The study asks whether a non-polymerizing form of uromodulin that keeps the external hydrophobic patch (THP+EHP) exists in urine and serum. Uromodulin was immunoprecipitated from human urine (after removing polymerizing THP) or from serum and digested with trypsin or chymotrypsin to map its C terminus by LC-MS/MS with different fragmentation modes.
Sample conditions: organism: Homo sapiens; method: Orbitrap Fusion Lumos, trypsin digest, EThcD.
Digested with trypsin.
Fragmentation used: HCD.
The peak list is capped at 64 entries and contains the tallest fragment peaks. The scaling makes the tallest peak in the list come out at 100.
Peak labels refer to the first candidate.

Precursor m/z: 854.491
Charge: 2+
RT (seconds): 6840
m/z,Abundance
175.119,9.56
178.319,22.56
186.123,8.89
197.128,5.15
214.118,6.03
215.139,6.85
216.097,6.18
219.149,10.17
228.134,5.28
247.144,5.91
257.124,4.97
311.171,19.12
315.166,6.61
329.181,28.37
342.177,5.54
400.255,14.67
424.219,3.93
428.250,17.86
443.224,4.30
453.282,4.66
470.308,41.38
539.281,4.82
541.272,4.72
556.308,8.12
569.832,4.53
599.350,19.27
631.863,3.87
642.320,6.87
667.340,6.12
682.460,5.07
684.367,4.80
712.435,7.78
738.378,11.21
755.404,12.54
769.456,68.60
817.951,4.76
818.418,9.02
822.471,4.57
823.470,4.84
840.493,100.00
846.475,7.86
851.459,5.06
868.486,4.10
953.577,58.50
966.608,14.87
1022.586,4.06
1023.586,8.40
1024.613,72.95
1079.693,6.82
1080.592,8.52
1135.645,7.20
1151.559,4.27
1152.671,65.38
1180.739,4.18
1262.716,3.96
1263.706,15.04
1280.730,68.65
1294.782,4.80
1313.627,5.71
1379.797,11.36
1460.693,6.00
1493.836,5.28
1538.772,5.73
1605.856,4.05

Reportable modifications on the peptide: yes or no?
No, there is none to report.

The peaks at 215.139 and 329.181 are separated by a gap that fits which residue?
The gap comes to 114.042. The residue that fits is asparagine (N), residue mass 114.043.

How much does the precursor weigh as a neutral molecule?
It comes to 1706.967 Da, via (m/z − 1.00728) × 2.

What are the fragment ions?
175.119 y1 +R | 470.308 y4 +PVV | 599.350 y5 +E | 712.435 y6 +L | 769.456 y7 +G | 840.493 y8 +A | 953.577 y9 +I | 1024.613 y10 +A | 1152.671 y11 +Q | 1280.730 y12 +Q | 1379.797 y13 +V | 1493.836 y14 +N | 215.139 b2 +IT | 329.181 b3 +N | 428.250 b4 +V | 556.308 b5 +Q | 684.367 b6 +Q | 755.404 b7 +A | 868.486 b8 +I | 453.282 y4-NH3 | 823.470 y8-NH3 | 1135.645 y11-NH3 | 1262.716 y12-H2O | 1263.706 y12-NH3 | 631.863 y12-H2O++ | 197.128 b2-H2O | 311.171 b3-H2O | 539.281 b5-NH3 | 667.340 b6-NH3 | 738.378 b7-NH3 | 851.459 b8-NH3 | 400.255 a4 | 186.123 internal NV-CO | 214.118 internal NV | 216.097 internal TN | 228.134 internal VQ | 257.124 internal QQ | 315.166 internal TNV | 342.177 internal NVQ | 443.224 internal TNVQ

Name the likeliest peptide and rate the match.
ITNVQQAIAGLEPVVR (prob. 99%)
Another precursor seems to contribute: QASENTLGLNPIIALR, charge 2, m/z 855.48; its peaks: 682.460 y6 | 966.608 y9 | 1079.693 y10 | 1180.739 y11 | 1294.782 y12